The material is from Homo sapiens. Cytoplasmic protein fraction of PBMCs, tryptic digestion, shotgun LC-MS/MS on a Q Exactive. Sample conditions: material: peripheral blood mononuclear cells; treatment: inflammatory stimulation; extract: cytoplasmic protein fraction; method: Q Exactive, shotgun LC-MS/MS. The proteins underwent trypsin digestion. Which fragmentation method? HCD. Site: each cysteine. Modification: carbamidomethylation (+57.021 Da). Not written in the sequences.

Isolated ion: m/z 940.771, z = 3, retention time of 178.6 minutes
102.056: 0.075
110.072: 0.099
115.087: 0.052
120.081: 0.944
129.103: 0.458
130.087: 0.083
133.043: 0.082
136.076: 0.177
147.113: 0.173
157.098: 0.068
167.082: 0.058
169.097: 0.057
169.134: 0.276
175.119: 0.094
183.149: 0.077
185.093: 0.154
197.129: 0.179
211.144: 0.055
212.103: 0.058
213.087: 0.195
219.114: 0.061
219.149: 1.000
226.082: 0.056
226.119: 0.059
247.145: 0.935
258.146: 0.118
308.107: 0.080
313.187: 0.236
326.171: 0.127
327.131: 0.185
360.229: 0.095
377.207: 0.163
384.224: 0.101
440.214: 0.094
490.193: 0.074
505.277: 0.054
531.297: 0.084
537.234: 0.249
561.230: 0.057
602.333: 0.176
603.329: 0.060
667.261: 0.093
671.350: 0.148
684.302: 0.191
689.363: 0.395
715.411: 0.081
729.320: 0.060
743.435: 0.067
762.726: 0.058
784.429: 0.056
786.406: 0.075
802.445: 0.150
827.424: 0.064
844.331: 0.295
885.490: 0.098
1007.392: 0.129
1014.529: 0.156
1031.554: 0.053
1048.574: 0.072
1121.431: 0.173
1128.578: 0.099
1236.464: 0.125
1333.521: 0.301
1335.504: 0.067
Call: FVLPSKAFASPVENPDNYCFCTEK [99%]
PTMs: only the fixed ones
Molecular formula: C127H186N30O39S2
Monoisotopic mass: 2819.2935 Da
Explained intensity: 80%
Backbone bonds with an ion: 13 of 23
From protein: Platelet glycoprotein 4 (CD36, P16671)
Position in protein: 293-316
Measured neutral mass: 2819.291 Da
Residues the ladder does not order: F1-V2, P4-A7, F8-S10, P11-N14, T22-E23
Matched peaks: 147.113 [y1] | 377.207 [y3] | 537.234 [y4] | 684.302 [y5] | 844.331 [y6] | 1007.392 [y7] | 1121.431 [y8] | 561.230 [y8^2] | 1236.464 [y9] | 1333.521 [y10] | 667.261 [y10^2] | 247.145 [b2] | 360.229 [b3] | 743.435 [b7] | 1048.574 [b10] | 129.103 [y1-H2O] | 130.087 [y1-NH3] | 258.146 [y2-H2O] | 1031.554 [b10-NH3] | 219.149 [a2] | 157.098 [internal-PS-CO] | 167.082 [internal-PS-H2O] | 169.134 [internal-PV-CO] | 183.149 [internal-LP-CO] | 185.093 [internal-PS] | 197.129 [internal-PV] | 211.144 [internal-LP] | 212.103 [internal-NP] | 213.087 [internal-PD] | 219.114 [internal-AF] | 308.107 [internal-CF] | 313.187 [internal-PSK] | 326.171 [internal-PVE] | 327.131 [internal-NPD] | 384.224 [internal-PSKA] | 440.214 [internal-PVEN] | 490.193 [internal-PDNY] | 602.333 [internal-PSKAFA] | 102.056 [imm E] | 120.081 [imm F] | 133.043 [imm C(cam)] | 136.076 [imm Y]